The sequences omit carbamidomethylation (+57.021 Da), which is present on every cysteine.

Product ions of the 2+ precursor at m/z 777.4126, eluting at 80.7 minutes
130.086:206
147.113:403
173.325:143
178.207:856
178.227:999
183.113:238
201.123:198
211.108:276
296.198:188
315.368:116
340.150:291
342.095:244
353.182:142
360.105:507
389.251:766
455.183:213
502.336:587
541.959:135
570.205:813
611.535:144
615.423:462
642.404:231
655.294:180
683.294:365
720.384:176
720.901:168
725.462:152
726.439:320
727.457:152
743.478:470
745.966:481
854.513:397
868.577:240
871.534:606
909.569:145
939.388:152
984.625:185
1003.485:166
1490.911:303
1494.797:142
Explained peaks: 130.086: y1-17 | 147.113: y1 | 183.113: a2 | 211.108: b2 | 340.150: b3 | 342.095: int EDD-18 | 360.105: int EDD | 389.251: y2 | 455.183: b4 | 502.336: y3 | 570.205: b5 | 615.423: y4 | 655.294: a6 | 683.294: b6 | 743.478: y5 | 854.513: y6-17 | 871.534: y6 | 984.625: y7
Match: (pyro)-QVEDDIQQLLK(gg)K
Confidence: secure, 99%
Alternatives: none in contention
Modified residues: cyclisation to pyroglutamate on the N-terminus and a diglycine remnant of ubiquitin on K11
Formula: C67H112N18O24
Bond coverage: 10 of 11
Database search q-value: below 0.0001
Protein match: 26S proteasome regulatory subunit 7 (PSMC2, P35998)
Protein's organism: Homo sapiens

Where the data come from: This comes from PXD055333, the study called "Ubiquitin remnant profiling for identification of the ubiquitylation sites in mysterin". The sample was obtained from Homo sapiens. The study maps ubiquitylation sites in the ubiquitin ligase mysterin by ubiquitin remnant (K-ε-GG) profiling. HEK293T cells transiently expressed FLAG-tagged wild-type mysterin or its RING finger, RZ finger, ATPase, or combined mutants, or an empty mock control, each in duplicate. The protein sample was treated with trypsin for digestion. Spectra were acquired by HCD fragmentation; the instrument was Orbitrap Fusion Lumos.